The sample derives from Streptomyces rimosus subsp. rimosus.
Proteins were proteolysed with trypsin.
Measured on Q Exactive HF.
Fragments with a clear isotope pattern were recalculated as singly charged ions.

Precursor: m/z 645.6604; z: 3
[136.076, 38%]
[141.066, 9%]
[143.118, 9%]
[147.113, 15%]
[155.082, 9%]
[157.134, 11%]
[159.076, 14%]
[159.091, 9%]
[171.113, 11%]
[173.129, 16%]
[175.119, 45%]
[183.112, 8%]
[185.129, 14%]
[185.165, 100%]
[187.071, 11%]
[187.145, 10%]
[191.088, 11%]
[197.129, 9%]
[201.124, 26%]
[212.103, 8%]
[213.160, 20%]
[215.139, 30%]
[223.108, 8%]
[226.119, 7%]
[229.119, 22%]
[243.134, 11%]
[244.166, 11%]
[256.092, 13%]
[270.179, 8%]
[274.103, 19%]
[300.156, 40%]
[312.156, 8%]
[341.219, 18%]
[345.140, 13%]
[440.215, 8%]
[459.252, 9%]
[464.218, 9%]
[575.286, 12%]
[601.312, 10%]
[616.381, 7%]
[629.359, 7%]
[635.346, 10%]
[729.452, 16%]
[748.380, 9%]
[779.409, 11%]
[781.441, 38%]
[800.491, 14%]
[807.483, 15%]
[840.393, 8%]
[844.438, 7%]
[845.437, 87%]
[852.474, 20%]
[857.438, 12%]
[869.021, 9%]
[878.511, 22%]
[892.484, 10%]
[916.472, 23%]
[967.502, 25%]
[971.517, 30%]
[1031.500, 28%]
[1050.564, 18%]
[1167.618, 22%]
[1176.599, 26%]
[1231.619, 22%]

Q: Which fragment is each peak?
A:
147.11,y1 +K
601.31,y5
748.38,y6 +F
845.44,y7 +P
916.47,y8 +A
1031.50,y9 +D
1231.62,y11 +SL
213.16,b2 +VI
270.18,b3 +G
781.44,y7-CH4SO
852.47,y8-CH4SO
967.50,y9-CH4SO
1167.62,y11-CH4SO
185.17,a2
256.09,internal GTD-H2O
274.10,internal GTD
300.16,internal LDA
345.14,internal GTDA

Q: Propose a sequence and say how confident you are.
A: VIGTDAFSLDAPFGHM[+15.9949]IK 99%

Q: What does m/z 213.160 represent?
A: At m/z 213.160: b2, corresponding to the first 2 residues (VI), charge 1+.

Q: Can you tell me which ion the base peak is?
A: m/z 185.165 corresponds to a2, i.e. the first 2 residues (VI), charge 1+, minus CO.

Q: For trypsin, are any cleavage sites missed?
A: None were missed.

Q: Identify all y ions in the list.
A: y1, y5, y6, y7, y8, y9 and y11.